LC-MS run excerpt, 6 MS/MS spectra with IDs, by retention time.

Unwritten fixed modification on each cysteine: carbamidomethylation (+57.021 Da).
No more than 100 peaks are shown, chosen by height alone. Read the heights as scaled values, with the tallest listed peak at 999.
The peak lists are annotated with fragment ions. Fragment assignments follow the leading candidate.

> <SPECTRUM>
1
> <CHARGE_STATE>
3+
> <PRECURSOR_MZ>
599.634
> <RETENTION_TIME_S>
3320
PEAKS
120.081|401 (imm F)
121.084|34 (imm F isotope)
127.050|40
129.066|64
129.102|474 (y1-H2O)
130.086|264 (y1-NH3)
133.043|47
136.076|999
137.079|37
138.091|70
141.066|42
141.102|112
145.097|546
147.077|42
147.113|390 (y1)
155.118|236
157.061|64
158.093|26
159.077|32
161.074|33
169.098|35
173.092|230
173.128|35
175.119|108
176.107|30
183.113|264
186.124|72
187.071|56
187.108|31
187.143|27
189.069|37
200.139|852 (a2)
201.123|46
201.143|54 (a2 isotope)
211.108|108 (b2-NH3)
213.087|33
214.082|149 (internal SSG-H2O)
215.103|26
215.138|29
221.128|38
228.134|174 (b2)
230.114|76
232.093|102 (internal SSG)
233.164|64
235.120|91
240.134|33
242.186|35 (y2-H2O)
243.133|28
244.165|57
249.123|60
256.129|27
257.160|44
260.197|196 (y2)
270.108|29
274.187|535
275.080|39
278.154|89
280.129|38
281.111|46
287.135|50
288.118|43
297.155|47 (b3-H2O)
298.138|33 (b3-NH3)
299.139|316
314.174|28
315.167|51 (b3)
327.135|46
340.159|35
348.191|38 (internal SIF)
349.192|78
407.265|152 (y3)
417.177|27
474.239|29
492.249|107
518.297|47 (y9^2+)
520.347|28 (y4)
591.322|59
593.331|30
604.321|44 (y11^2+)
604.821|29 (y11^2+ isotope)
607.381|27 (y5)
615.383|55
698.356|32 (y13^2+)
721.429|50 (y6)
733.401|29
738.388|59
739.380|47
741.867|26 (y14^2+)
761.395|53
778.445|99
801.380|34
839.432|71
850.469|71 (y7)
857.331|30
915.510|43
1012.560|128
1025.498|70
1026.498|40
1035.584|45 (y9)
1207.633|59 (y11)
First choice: NLSSGMGDGKENSIFLK
Reliability: confident
Formula: C76H125N21O27S
Explained intensity: 39%
Protein: Lipoprotein (TDE_2211, Q73KK7)
Precursor neutral mass: 1795.880 Da
Order not shown by the fragments: N1-L2, G5-M6, G7-D8, G9-K10

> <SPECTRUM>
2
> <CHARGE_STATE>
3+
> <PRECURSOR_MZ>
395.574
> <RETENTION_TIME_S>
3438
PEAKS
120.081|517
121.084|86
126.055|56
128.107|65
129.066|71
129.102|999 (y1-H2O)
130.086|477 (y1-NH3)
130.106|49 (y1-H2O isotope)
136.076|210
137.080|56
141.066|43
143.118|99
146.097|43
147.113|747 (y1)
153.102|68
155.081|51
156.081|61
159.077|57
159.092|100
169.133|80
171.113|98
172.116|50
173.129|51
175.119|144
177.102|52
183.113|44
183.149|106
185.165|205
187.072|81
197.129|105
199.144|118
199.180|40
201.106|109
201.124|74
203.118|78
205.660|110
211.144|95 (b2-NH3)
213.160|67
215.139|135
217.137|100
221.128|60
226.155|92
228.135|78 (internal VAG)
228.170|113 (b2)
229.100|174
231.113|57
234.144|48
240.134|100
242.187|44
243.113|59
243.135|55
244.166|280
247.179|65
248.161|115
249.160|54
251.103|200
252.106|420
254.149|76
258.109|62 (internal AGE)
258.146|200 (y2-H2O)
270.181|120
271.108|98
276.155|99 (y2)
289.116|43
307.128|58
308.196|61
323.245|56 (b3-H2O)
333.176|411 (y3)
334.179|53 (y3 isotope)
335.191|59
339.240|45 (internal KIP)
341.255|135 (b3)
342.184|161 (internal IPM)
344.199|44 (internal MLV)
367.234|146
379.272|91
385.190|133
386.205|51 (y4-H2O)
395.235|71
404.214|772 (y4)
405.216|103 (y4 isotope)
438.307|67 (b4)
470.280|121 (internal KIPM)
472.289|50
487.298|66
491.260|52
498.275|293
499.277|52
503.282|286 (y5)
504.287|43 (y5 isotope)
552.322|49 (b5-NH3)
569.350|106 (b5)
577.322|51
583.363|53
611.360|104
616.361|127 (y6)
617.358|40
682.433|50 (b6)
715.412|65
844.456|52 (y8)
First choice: VKIPMLVAGEK
Reliability: confident
Formula: C54H97N13O14S
Explained intensity: 45%
Protein: MlrC family protein (TDE_1696, Q73M15)
Precursor neutral mass: 1183.700 Da
Order not shown by the fragments: V1-K2

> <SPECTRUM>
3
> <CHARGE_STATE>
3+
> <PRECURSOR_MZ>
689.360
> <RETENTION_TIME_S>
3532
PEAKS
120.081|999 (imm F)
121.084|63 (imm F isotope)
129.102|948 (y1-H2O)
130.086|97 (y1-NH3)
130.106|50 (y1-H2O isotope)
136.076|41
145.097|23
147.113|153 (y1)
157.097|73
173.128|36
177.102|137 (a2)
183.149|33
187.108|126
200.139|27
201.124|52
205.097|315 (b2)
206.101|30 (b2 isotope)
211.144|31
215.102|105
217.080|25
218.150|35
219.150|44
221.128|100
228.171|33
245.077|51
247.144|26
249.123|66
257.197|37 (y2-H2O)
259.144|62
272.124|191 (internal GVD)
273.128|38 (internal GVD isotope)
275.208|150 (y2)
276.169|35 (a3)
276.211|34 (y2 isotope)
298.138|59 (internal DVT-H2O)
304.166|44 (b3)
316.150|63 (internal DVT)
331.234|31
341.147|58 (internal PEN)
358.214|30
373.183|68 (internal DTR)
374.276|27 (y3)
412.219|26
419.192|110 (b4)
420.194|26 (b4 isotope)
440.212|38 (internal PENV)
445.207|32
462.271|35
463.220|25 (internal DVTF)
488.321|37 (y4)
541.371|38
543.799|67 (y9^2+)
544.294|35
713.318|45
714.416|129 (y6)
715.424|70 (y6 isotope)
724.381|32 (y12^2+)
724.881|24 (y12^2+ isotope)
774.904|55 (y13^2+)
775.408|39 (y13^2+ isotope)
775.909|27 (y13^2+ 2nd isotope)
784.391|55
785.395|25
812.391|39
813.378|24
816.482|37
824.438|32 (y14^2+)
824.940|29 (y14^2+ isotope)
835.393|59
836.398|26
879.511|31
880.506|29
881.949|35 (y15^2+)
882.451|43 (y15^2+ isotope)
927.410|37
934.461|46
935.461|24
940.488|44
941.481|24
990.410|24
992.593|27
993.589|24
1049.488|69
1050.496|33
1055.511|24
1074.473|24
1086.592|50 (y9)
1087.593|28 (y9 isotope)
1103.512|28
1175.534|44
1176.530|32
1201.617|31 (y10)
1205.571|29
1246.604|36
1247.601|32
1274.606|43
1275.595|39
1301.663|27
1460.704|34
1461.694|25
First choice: FGVDVTFVDTRDPENVKK
Reliability: confident
Formula: C92H144N24O30
Explained intensity: 66%
Protein: L-methionine gamma-lyase (megL, Q73KL7)
Precursor neutral mass: 2065.058 Da
Order not shown by the fragments: F1-G2, F7-V8, T10-D12, P13-E14

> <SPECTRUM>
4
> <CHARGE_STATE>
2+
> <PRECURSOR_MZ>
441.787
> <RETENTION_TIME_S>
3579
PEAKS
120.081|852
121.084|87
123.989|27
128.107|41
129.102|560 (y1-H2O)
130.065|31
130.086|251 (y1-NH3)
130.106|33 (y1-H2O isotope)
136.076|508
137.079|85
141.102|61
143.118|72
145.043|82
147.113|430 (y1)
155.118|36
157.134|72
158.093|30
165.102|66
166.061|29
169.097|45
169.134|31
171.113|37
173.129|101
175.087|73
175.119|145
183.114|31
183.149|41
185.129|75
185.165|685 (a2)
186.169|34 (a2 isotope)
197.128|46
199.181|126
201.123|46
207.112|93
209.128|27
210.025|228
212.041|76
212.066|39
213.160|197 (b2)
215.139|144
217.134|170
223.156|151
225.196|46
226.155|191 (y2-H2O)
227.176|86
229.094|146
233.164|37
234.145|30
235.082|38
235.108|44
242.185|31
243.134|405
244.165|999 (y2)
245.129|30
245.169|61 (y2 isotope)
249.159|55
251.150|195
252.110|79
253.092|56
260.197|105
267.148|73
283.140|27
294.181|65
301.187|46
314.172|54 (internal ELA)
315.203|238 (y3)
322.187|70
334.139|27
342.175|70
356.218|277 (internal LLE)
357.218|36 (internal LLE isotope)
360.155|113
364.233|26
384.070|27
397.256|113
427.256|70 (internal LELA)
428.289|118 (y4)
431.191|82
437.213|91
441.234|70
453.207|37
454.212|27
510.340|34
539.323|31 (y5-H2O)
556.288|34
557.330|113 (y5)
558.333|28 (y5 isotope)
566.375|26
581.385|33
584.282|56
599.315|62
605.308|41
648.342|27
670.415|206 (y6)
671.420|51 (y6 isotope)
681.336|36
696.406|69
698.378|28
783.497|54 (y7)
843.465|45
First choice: VLLELAPK
Reliability: confident
Formula: C42H75N9O11
Explained intensity: 42%
Protein: Lipoprotein, putative (TDE_2540, Q73JX3)
Precursor neutral mass: 881.559 Da
Order not shown by the fragments: none

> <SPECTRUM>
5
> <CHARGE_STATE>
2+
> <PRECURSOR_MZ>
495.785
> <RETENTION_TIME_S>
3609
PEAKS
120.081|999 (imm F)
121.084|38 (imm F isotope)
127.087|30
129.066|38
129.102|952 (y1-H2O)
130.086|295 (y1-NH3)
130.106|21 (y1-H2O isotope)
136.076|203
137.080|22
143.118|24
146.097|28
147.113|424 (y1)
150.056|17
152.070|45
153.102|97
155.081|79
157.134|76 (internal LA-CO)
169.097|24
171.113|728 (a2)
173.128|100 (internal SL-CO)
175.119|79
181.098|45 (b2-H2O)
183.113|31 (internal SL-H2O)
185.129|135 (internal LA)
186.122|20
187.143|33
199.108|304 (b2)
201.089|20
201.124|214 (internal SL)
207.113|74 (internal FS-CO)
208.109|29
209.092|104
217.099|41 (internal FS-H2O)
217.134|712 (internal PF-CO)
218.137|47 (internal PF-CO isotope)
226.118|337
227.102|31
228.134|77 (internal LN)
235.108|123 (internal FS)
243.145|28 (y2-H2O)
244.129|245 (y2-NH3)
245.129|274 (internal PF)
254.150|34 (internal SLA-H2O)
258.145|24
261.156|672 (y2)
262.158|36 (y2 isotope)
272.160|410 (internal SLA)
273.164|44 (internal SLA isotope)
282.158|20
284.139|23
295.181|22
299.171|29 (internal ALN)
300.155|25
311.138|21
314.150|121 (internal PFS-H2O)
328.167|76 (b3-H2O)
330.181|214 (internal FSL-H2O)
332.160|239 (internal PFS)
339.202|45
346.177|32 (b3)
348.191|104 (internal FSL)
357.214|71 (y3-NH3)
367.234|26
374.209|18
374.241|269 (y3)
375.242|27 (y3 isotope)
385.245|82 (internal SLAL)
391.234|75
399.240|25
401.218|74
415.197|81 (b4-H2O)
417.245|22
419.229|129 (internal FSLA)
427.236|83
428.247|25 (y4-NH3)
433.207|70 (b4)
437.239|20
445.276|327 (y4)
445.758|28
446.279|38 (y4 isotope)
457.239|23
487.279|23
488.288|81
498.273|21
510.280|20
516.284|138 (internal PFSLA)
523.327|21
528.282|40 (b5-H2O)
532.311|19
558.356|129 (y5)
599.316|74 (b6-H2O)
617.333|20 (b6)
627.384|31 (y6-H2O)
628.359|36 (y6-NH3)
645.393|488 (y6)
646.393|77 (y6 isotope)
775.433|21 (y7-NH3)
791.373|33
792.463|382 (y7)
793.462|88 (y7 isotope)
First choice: TPFSLALNK
Reliability: confident
Formula: C46H75N11O13
Explained intensity: 84%
Protein: Ankyrin repeat protein (TDE_2693, Q73J83)
Precursor neutral mass: 989.555 Da
Order not shown by the fragments: T1-P2

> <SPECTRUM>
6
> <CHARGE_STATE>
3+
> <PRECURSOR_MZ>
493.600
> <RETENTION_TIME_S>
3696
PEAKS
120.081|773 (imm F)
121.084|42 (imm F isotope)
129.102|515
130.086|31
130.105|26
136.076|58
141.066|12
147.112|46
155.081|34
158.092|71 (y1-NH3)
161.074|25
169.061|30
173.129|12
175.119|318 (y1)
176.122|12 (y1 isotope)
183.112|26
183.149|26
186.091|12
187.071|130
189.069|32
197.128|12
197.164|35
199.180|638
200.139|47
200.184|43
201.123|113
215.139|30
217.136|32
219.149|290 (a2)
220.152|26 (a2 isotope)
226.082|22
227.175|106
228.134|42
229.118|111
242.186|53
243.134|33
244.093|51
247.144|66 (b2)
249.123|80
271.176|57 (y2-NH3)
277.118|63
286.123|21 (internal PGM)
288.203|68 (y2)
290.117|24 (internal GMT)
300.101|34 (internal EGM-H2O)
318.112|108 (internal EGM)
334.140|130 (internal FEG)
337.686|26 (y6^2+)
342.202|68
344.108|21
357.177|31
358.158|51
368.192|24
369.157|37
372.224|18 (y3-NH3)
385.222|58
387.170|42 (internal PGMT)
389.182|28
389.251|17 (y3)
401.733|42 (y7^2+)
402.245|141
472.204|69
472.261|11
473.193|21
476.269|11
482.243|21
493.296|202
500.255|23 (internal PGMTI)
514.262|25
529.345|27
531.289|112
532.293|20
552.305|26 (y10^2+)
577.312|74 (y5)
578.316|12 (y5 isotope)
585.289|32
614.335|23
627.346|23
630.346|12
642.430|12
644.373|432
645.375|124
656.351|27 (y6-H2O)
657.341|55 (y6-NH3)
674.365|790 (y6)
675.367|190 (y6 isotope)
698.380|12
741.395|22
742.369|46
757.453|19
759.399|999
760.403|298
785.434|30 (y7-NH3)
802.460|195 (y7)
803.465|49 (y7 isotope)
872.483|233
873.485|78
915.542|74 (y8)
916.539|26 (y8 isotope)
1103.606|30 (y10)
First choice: VFEGMIKPGMTIR
Reliability: confident
Formula: C66H111N17O17S2
Explained intensity: 39%
Protein: Elongation factor 4 (lepA, P60794)
Precursor neutral mass: 1477.778 Da
Order not shown by the fragments: V1-F2, G4-M5, G9-M10

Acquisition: Taxonomy: Treponema denticola ATCC 35405. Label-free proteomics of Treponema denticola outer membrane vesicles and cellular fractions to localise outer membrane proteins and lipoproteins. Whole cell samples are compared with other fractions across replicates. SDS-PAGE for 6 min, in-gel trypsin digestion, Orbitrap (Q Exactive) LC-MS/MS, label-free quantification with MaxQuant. Recorded for this sample: strain: ATCC 35405. Protease used: trypsin. Spectrometer: Q Exactive.